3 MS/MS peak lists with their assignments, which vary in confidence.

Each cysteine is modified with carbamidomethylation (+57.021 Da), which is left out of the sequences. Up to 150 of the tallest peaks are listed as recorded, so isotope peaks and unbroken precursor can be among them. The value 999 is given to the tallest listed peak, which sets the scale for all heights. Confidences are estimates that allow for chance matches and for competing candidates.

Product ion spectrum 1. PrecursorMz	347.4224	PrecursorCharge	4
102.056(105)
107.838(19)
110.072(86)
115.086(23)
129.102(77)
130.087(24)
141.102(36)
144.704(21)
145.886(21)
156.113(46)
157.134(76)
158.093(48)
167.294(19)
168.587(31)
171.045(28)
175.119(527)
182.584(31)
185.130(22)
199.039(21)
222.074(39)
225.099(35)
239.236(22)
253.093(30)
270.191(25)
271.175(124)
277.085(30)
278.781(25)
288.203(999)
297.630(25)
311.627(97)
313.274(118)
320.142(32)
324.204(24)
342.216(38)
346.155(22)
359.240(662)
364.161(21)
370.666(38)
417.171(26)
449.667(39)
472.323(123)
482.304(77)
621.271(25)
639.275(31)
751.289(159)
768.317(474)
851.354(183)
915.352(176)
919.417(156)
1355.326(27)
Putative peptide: KN[Deamidated]HEEEM[Oxidation]LALR (95%)
Error: -0.3 ppm; Share of listed intensity explained: 81%; Source protein: Keratin, type I cytoskeletal 16 (KRT16, P08779); Species: Homo sapiens; Measured neutral mass: 1385.660 Da
Explained peaks:
- imm. E, 102.056
- imm. H, 110.072
- internal-LA-CO, 157.134
- y1-NH3, 158.093
- y1, 175.119
- b3-NH3^2+, 182.584
- internal-LA, 185.130
- internal-N[Deamidated]H-CO, 225.099
- internal-N[Deamidated]H, 253.093
- y2-H2O, 270.191
- y2-NH3, 271.175
- internal-EM[Oxidation], 277.085
- y2, 288.203
- b5-NH3^2+, 311.627
- b5^2+, 320.142
- y3-NH3, 342.216
- y3, 359.240
- b3-NH3, 364.161
- b7-NH3^2+, 449.667
- y4, 472.323
- b5, 639.275
- b6-NH3, 751.289
- b6, 768.317
- b7-CH4SO, 851.354
- b7, 915.352

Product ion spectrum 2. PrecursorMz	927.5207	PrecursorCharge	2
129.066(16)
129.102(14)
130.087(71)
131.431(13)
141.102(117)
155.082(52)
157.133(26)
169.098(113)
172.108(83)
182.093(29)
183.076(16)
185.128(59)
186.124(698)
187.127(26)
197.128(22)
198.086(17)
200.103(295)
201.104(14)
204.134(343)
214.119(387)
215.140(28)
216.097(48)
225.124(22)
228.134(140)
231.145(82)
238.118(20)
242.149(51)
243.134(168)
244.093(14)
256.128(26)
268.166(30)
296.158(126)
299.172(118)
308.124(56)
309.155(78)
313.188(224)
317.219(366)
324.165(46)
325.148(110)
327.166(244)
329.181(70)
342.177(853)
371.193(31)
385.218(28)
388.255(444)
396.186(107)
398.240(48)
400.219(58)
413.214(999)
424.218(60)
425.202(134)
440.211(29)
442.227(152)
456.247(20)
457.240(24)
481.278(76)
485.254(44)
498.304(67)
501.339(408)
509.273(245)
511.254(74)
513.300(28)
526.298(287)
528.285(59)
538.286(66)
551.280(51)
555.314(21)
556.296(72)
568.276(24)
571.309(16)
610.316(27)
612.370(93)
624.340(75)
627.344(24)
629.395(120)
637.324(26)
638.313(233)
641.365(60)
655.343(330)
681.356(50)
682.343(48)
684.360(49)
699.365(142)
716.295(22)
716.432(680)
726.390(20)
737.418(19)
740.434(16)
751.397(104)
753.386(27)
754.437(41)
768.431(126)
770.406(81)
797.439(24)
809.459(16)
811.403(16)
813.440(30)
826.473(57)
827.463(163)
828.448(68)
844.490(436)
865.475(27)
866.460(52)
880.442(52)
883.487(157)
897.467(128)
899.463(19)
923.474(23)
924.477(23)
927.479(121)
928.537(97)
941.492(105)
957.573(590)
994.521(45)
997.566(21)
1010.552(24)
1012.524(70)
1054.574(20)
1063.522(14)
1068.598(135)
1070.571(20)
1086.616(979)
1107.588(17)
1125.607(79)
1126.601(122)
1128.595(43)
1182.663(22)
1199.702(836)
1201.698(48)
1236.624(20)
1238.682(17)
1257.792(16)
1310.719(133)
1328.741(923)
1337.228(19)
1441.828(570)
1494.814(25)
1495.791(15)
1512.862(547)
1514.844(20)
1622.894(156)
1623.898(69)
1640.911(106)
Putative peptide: no reliable match
Measured neutral mass: 1853.027 Da

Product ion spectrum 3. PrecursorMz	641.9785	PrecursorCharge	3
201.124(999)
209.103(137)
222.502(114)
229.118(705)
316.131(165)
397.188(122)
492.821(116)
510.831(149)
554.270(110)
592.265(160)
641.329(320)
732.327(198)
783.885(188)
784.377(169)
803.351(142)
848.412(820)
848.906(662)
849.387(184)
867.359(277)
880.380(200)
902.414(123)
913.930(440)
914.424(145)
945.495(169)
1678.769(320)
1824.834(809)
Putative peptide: VEEGDQVTVGQCRPLSK + a sodium ion in place of a proton (+21.982 Da) (site open) (40%); another sequence or form (60%)
Measured neutral mass: 1922.914 Da
Explained peaks:
- a2, 201.124
- b2, 229.118
- b13-NH3^2+, 732.327
- y14^2+, 783.885
- y15^2+, 848.412
- b8, 880.380
- y8, 945.495
- y15-NH3, 1678.769
- y16, 1824.834

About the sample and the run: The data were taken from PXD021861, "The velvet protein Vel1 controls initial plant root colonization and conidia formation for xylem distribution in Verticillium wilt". Biological source: Verticillium dahliae JR2. The proteins were cleaved with trypsin. Spectrometer: Q Exactive HF. Note that fragments of known charge are reported as if singly charged.